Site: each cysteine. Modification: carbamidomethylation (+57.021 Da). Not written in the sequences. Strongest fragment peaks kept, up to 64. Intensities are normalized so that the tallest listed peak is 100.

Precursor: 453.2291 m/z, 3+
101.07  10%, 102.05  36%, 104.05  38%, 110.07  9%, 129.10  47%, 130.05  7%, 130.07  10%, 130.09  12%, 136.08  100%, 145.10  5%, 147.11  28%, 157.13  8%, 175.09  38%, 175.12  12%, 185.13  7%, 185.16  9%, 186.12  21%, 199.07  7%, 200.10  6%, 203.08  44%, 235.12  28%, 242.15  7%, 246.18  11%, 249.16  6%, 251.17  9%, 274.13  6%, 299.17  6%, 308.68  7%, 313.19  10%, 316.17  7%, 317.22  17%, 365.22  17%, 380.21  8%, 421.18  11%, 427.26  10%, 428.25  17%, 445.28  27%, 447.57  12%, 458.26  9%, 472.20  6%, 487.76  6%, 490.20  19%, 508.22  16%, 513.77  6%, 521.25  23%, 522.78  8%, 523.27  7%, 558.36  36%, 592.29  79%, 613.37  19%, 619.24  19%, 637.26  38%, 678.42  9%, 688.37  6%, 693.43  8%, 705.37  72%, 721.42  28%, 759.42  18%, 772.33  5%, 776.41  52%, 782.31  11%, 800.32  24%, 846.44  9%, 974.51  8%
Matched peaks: 147.11 (y1 +K), 246.18 (y2 +V), 317.22 (y3 +A), 445.28 (y4 +Q), 558.36 (y5 +L), 721.42 (y6 +Y), 235.12 (b2 +HP), 421.18 (b4 +GE), 508.22 (b5 +S), 637.26 (b6 +E), 800.32 (b7 +Y), 129.10 (y1-H2O), 130.09 (y1-NH3), 427.26 (y4-H2O), 428.25 (y4-NH3), 274.13 (b3-H2O), 490.20 (b5-H2O), 619.24 (b6-H2O), 782.31 (b7-H2O), 772.33 (a7), 299.17 (QAV internal), 313.19 (LQA internal), 101.07 (immonium Q), 102.05 (immonium E), 110.07 (immonium H), 136.08 (immonium Y)
Likeliest peptide: HPGESEYLQAVK
Match confidence: confident
Molecular formula: C60H92N16O20; Calculated monoisotopic mass: 1356.6674 Da; Intensity explained: 48%; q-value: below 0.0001; Neutral mass: 1356.665 Da
Probably mixed in: MAIANTMR (2+, m/z 454.23): 175.12 (y1), 203.08 (b2), 316.17 (b3), 521.25 (y4), 592.29 (y5), 705.37 (y6), 776.41 (y7)

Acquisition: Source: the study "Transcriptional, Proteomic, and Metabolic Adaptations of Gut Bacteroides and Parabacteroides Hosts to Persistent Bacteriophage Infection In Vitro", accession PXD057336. Protein cleavage by trypsin. Spectra were acquired by HCD fragmentation; the instrument was Orbitrap Exploris 480.